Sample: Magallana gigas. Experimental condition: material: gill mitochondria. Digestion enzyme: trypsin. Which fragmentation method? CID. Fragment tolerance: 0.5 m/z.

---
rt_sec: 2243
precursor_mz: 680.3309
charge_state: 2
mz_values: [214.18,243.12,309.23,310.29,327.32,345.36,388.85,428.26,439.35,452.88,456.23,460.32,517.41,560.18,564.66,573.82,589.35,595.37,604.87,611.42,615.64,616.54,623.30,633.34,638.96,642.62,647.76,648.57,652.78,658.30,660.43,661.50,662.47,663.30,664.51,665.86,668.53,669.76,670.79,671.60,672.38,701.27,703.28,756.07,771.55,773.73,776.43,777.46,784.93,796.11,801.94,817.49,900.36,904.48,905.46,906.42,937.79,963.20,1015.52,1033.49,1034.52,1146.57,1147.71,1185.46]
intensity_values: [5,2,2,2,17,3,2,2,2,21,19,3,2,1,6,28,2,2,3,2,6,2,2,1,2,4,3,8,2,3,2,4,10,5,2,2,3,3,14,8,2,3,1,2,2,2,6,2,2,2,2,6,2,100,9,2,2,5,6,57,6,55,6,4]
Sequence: NVIEPM[Oxidation]AEDGLR, secure
PTMs: oxidation on M6 | Elemental formula: C56H94N16O21S | Precursor mass error: -2.0 ppm | Bonds covered: 7 of 11 | Neutral mass: 1358.647 Da
Peaks accounted for: {"214.18": "b(2)", "310.29": "b(3)-NH3", "327.32": "b(3)", "345.36": "y(3)", "452.88": "y(8)++", "456.23": "b(4)", "460.32": "y(4)", "573.82": "y(10)++", "589.35": "y(5)", "771.55": "b(7)", "900.36": "b(8)", "904.48": "y(8)", "905.46": "y(8) iso1", "1033.49": "y(9)", "1034.52": "y(9) iso1", "1146.57": "y(10)", "1147.71": "y(10) iso1", "1185.46": "b(11)"}